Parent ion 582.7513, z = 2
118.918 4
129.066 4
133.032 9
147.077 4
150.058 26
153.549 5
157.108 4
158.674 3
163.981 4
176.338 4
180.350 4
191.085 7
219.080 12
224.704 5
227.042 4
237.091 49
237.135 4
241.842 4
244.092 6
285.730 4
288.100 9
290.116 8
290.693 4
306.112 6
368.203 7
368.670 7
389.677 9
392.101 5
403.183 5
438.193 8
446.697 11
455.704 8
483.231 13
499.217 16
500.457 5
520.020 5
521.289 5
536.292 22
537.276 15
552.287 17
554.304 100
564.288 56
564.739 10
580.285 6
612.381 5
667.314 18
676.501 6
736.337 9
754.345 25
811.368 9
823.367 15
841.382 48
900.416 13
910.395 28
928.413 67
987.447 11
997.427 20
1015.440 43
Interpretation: NPRDPSSSSSM
P(correct): 0.99
Chemical formula: C44H73N15O20S; Calculated mass: 1163.4877 Da; Mass error: +0.3 ppm; Explained intensity: 55%; Backbone bonds with an ion: 8 of 10; Protein match: Roundabout homolog 1 (ROBO1, Q9Y6N7); Protein positions: 1597-1607; Species: Homo sapiens; Precursor neutral mass: 1163.488 Da; Order taken from the database: N1-R3
Peak assignments:
ion	m/z
y(1)	150.058
y(2)-18	219.080
y(2)	237.091
y(3)-18	306.112
b(3)	368.203
b(7)-18(2+)	368.670
b(9)-18(2+)	455.704
b(4)	483.231
b(10)-18(2+)	499.217
a(5)	552.287
b(5)	580.285
b(6)	667.314
b(7)-18	736.337
b(7)	754.345
b(8)-18	823.367
b(8)	841.382
a(9)	900.416
b(9)-18	910.395
b(9)	928.413
a(10)	987.447
b(10)-18	997.427
b(10)	1015.440

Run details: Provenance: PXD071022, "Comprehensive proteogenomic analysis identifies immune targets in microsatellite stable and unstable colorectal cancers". The biological source of the sample is Homo sapiens. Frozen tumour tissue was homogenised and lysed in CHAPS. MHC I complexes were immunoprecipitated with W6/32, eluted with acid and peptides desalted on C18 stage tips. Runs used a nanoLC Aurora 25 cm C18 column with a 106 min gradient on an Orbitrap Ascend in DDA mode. The peptides were not produced by a protease digestion step. Run on Orbitrap Ascend.